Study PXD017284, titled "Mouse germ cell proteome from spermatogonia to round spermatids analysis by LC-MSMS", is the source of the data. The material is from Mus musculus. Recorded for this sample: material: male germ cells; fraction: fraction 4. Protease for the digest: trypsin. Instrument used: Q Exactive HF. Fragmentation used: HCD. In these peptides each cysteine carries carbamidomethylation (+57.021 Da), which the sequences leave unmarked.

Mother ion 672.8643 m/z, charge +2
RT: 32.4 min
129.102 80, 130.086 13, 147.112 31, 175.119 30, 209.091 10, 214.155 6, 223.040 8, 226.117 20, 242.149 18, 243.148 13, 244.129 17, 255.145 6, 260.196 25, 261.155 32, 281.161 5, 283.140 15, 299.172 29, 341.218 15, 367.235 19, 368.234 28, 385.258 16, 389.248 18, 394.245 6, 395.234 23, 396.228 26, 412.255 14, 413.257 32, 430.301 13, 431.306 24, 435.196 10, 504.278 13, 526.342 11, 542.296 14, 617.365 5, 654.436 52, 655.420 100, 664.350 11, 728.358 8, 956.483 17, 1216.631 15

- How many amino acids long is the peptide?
  Number of residues: 11.

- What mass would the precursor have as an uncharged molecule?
  That works out to 1343.714 Da: (m/z − 1.00728) × 2.

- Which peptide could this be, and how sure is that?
  KGNLEWLDKNK
Match probability: 99%
Alternative assignments: none

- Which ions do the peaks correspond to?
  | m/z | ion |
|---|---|
| 129.102 | y1-H2O+ |
| 413.257 | b4+ |
| 261.155 | y2+ |
| 147.112 | y1+ |
| 396.228 | b4-NH3+ |
| 395.234 | b4-H2O+ |
| 389.248 | y3+ |
| 956.483 | b8+ |
| 244.129 | y2-NH3+ |
| 385.258 | a4+ |
| 1216.631 | y10+ |
| 283.140 | b3-NH3+ |
| 542.296 | b5+ |
| 504.278 | y4+ |
| 130.086 | y1-NH3+ |
| 664.350 | prec-NH3++ |
| 728.358 | b6+ |
| 617.365 | y5+ |

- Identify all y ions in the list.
  y1, y2, y3, y4, y5 and y10.

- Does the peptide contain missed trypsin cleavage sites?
  2, located after K1 and K9.

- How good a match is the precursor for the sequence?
  The m/z should be 672.8672 in theory, so the error is -4.2 ppm.

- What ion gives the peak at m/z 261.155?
  Peak m/z 261.155 -> y2+: the last 2 residues (NK), charge 1+.